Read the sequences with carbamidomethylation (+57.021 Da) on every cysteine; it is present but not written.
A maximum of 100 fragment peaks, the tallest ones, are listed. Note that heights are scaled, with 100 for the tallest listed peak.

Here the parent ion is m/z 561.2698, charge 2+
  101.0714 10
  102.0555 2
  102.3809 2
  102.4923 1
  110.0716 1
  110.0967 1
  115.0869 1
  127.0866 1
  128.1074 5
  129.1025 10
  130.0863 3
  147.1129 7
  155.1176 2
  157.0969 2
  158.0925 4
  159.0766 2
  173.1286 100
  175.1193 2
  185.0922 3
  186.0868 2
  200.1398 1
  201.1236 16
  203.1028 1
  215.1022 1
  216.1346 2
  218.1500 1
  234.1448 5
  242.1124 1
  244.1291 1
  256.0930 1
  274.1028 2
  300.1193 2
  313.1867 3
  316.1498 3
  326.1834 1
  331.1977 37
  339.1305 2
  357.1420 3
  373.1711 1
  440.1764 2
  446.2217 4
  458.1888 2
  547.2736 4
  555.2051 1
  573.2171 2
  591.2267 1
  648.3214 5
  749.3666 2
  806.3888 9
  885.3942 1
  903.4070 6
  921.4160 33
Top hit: TVDGTTTDPSK
Match confidence: secure
Modified residues: none
Mass error: +0.2 ppm
Neutral mass: 1120.525 Da
Peptide ends: one end was not made by the enzyme
Fragment assignments: a2 = 173.1286, y3 = 331.1977, y9 = 921.4160, b2 = 201.1236, y1-18 = 129.1025, y8 = 806.3888, y1 = 147.1129, y9-18 = 903.4070, y2 = 234.1448, y6 = 648.3214, y4 = 446.2217, y5 = 547.2736, int PS = 185.0922, y1-17 = 130.0863, y3-18 = 313.1867, b3 = 316.1498, int PS-28 = 157.0969, y7 = 749.3666, int DGT = 274.1028, int DPS = 300.1193, int GT = 159.0766, y2-18 = 216.1346, int DGT-18 = 256.0930, int TT = 203.1028, int VD = 215.1022, b4 = 373.1711

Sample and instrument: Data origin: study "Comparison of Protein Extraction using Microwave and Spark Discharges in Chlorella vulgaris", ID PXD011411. In terms of species, the sample is from Chlorella vulgaris. Sample conditions: material: whole cells; treatment: spark discharge; extract: pellet; time: directly processed. Cleaved with trypsin. Tandem mass spectra were obtained on Q Exactive by means of HCD fragmentation.